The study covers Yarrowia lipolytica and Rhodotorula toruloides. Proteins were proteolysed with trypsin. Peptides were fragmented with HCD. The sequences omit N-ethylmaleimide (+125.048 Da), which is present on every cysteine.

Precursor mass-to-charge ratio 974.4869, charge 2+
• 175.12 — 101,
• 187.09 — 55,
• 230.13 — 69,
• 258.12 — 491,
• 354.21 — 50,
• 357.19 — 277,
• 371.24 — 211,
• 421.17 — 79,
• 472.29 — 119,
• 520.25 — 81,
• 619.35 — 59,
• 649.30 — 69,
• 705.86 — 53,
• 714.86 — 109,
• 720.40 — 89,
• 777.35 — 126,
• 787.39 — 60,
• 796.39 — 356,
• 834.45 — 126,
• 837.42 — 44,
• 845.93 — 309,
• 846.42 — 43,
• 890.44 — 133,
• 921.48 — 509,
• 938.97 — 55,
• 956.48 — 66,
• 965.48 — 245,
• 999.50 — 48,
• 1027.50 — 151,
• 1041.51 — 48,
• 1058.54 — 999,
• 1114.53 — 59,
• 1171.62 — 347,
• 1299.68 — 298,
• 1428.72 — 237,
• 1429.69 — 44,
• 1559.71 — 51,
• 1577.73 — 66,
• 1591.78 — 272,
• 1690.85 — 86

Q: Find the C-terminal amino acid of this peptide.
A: R (arginine).

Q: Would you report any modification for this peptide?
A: No, none.

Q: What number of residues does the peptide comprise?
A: Peptide length = 16 residues.

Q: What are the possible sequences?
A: AWVYEQIHSNTFTPVR (0.99)

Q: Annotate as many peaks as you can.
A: y1+ at 175.12; y3+ at 371.24; y4+ at 472.29; y5+ at 619.35; y6+ at 720.40; y7+ at 834.45; y8+ at 921.48; y9+ at 1058.54; y10+ at 1171.62; y11+ at 1299.68; y12+ at 1428.72; y12++ at 714.86; y13+ at 1591.78; y13++ at 796.39; y14+ at 1690.85; y14++ at 845.93; y15++ at 938.97; b2+ at 258.12; b3+ at 357.19; b4+ at 520.25; b5+ at 649.30; b6+ at 777.35; b7+ at 890.44; b8+ at 1027.50; b9+ at 1114.53; b13+ at 1577.73; y3-NH3+ at 354.21; y9-NH3+ at 1041.51; y12-H2O++ at 705.86; y13-H2O++ at 787.39; y14-NH3++ at 837.42; b13-H2O+ at 1559.71; a2+ at 230.13; a8+ at 999.50; prec-H2O++ at 965.48; int(YEQ) at 421.17

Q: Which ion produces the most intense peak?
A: The peak at m/z 1058.54 comes from y9+, that is, the last 9 residues (HSNTFTPVR), charge 1+.

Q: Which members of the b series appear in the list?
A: b2, b3, b4, b5, b6, b7, b8, b9 and b13.

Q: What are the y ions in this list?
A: y1, y3, y4, y5, y6, y7, y8, y9, y10, y11, y12, y13, y14 and y15.

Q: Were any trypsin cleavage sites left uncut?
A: No site was missed.